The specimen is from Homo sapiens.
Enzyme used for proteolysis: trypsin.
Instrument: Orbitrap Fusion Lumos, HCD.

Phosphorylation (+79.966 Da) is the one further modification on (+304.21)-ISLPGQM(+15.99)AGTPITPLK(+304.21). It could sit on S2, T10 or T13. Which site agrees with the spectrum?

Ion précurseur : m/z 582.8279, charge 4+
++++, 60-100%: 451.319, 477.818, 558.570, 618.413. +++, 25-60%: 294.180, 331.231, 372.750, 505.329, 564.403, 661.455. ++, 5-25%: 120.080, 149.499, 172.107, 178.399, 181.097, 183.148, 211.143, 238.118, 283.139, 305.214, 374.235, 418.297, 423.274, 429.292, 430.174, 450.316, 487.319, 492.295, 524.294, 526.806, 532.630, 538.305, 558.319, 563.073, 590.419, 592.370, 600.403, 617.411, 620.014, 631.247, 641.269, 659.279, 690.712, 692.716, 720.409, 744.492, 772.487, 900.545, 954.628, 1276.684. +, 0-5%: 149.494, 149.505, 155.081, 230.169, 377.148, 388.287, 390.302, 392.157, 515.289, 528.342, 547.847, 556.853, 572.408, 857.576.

Ion evidence (y6++ at 526.806 and b10 at 1276.684) fits T13, not T10. Localization to T13 is in line with b2 at 505.329, b3 at 618.413 and b5 at 772.487; localization to S2 is not. The answer is T13, corresponding to (+304.21)-ISLPGQM(+15.99)AGTPIT(+79.97)PLK(+304.21).

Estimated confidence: very high, 99%
Peak annotations: 451.319 (y1); 564.403 (y2); 661.455 (y3); 331.231 (y3++); 526.806 (y6++); 418.297 (b1); 505.329 (b2); 618.413 (b3); 772.487 (b5); 900.545 (b6); 1276.684 (b10); 744.492 (y4-H3PO4); 372.750 (y4-H3PO4++); 857.576 (y5-H3PO4); 429.292 (y5-H3PO4++); 954.628 (y6-H3PO4); 477.818 (y6-H3PO4++); 528.342 (y7-H3PO4++); 556.853 (y8-H3PO4++); 592.370 (y9-H3PO4++); 487.319 (b2-H2O); 600.403 (b3-H2O); 390.302 (a1); 590.419 (a3); 155.081 (PG internal); 183.148 (LP-CO internal); 211.143 (LP internal); 283.139 (PGQ internal); 377.148 (M(+15.99)AGT internal); 392.157 (PIT(+79.97) internal); 430.174 (PGQM(+15.99) internal); 305.214 (tag ion)